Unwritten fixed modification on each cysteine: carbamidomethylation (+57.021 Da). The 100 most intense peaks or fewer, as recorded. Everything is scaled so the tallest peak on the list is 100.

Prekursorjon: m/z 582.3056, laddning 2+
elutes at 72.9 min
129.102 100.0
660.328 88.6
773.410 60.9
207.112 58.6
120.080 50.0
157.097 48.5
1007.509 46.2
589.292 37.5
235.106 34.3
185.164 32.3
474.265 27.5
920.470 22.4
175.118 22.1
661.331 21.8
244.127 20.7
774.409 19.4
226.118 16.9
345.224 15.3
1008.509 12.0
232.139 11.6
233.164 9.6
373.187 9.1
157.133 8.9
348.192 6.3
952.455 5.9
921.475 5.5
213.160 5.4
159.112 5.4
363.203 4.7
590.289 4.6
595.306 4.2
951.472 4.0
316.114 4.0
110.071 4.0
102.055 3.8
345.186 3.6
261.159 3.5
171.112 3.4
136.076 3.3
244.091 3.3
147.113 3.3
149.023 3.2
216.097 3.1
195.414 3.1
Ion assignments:
175.118,y1+ +R
232.139,y2+ +G
345.224,y3+ +I
474.265,y4+ +E
589.292,y5+ +D
660.328,y6+ +A
773.410,y7+ +L
920.470,y8+ +F
1007.509,y9+ +S
157.097,b2+ +GV
244.127,b3+ +S
226.118,b3-H2O+
373.187,b4-H2O+
129.102,a2+
171.112,int. IG
207.112,int. SF-CO
233.164,int. FL-CO
235.106,int. SF
261.159,int. FL
316.114,int. ADE
348.192,int. SFL
102.055,E immonium
120.080,F immonium
661.331,y6+ M+1
774.409,y7+ M+1
921.475,y8+ M+1
1008.509,y9+ M+1
Peptide call: GVSFLADEIGR, probability 99%
Elemental formula: C51H82N14O17 | Error: -1.4 ppm | Intensity explained: 88% | Backbone bonds with an ion: 9 of 10 | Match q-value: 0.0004 | Neutral mass: 1162.597 Da | Residues whose order the peaks leave open: G1-V2

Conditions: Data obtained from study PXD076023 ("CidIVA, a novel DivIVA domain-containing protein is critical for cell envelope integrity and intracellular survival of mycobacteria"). The study examines the function of DivIVA-domain proteins of Mycobacterium smegmatis, here the interaction partners of Msm5083 in lipid biogenesis. Anti-FLAG immunoprecipitates from a strain expressing 3XFLAG-tagged Msm5083 and from a control strain carrying the empty 3XFLAG vector, both grown 12 h, were compared in four biological replicates each. The sample: organism: Mycobacterium smegmatis; material: cell lysate immunoprecipitate; treatment: anti-FLAG pull-down; time: 12 h growth. Protease used: trypsin. Setup: orbitrap, HCD.